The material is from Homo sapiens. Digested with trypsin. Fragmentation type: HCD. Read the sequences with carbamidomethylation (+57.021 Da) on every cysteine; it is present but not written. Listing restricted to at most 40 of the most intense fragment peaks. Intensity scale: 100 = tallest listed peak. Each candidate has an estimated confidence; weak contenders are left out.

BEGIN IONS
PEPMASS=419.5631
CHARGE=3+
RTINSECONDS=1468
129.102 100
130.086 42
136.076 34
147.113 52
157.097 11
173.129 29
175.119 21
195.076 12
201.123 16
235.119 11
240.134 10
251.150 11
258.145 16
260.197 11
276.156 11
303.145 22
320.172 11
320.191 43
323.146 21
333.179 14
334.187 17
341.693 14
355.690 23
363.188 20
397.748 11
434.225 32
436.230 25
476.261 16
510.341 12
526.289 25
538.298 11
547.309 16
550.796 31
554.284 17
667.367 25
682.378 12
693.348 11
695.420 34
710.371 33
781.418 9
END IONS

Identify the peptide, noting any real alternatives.
[Carbamyl]-LYRPHLASEK, probability 99%

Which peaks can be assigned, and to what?
129.102 a1, 130.086 y1-NH3, 136.076 immonium Y, 147.113 y1, 157.097 b1, 235.119 int. PH, 251.150 int. HL, 258.145 y2-H2O, 276.156 y2, 320.172 int. YR, 355.690 b5²⁺, 363.188 y3, 434.225 y4, 476.261 b3, 547.309 y5, 550.796 y9²⁺, 554.284 int. YRPH, 682.378 a5, 693.348 b5-NH3, 710.371 b5, 781.418 y7